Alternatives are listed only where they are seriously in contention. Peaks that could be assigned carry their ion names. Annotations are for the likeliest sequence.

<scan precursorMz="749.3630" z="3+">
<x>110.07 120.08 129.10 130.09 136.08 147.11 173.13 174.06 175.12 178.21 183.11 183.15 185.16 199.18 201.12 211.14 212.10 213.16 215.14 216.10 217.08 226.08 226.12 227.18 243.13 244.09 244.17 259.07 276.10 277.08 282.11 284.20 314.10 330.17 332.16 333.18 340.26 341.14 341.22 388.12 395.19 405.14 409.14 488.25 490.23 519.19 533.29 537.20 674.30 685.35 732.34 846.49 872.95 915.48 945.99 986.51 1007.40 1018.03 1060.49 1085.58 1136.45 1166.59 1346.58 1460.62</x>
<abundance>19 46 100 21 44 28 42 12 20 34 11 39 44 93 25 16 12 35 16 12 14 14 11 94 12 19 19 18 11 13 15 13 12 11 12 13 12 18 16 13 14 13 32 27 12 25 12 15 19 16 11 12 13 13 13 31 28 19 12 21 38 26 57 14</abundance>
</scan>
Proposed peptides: unassigned
Precursor neutral mass: 2245.067 Da

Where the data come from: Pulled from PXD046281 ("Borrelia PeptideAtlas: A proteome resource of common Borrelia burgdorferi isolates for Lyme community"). Sampled organism(s): Borreliella burgdorferi.